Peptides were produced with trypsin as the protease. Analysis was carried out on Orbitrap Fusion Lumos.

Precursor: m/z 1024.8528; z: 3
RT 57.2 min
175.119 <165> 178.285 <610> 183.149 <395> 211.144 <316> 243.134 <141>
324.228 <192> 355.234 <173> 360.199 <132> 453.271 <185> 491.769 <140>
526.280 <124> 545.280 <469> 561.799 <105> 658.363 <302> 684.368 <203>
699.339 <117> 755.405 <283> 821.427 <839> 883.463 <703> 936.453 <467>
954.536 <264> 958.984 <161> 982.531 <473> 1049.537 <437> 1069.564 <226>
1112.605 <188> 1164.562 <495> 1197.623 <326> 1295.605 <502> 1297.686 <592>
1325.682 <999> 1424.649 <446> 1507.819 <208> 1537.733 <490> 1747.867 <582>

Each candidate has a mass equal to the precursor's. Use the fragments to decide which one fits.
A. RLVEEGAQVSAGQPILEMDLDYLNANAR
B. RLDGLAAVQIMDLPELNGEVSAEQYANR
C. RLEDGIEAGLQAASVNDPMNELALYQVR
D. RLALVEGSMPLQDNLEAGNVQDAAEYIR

A. A count of matched b and y ions gives 20 for A, 2 for B, 2 for C and 1 for D.

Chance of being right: 99%
Fragment annotation:
  175.119 y1
  183.149 int(PI-CO)
  211.144 int(PI)
  243.134 int(LE)
  324.228 int(PIL)
  360.199 y3
  453.271 int(PILE)
  491.769 b9^2
  526.280 b10-H2O^2
  545.280 y5
  561.799 b11-H2O^2
  658.363 y6
  684.368 b6
  699.339 int(PILEMD)
  755.405 b7
  821.427 y7
  883.463 b8
  936.453 y8
  954.536 a9
  982.531 b9
  1049.537 y9
  1069.564 b10
  1164.562 y10
  1197.623 b12
  1295.605 y11
  1297.686 a13
  1325.682 b13
  1424.649 y12
  1537.733 y13
  1747.867 y15